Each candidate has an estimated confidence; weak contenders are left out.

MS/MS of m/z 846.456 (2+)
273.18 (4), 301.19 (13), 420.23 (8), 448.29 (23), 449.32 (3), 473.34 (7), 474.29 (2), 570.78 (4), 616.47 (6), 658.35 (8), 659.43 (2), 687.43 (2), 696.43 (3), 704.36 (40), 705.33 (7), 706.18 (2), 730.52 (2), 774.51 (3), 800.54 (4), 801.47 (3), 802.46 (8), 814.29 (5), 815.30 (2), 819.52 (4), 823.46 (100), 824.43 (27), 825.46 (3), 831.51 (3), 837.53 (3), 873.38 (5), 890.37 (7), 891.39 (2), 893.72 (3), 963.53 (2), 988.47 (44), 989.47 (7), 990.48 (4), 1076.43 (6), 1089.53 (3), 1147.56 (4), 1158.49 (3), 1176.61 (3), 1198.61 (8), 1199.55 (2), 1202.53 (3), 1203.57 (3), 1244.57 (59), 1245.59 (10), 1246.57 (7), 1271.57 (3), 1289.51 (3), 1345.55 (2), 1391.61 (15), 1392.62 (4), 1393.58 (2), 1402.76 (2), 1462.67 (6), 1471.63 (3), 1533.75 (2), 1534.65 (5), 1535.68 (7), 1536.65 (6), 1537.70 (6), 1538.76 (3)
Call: [TMT6plex]-AFPAWADTSILS[Formyl]R
Confidence: 0.85
Mods: a TMT 6/10/11-plex tag on the N-terminus and formylation on S12
Calculated monoisotopic mass: 1690.8882 Da
Cleavages seen: 11 of 12
Protein match: Methylmalonate-semialdehyde/malonate-semialdehyde dehydrogenase [acylating], mitochondrial (Aldh6a1, Q9EQ20)
Position in protein: 89-101
What each peak is:
704.36 → y6
819.52 → y7
890.37 → y8
1076.43 → y9
1147.56 → y10
1244.57 → y11
1391.61 → y12
696.43 → y12(2+)
301.19 → b1
448.29 → b2
616.47 → b4
988.47 → b7
1089.53 → b8
1176.61 → b9
1289.51 → b10
1402.76 → b11
1158.49 → b9-18
1271.57 → b10-18
420.23 → a2
774.51 → a5
837.53 → p-18(2+)
449.32 → b2 iso1
705.33 → y6 iso1
891.39 → y8 iso1
989.47 → b7 iso1
1245.59 → y11 iso1
1392.62 → y12 iso1

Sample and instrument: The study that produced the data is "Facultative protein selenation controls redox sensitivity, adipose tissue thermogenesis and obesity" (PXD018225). Species of origin: Mus musculus. The proteins were cleaved with trypsin. Mass spectrometer LTQ Orbitrap Velos, fragmentation CID. The fragment scans are low resolution (about ±0.5 m/z).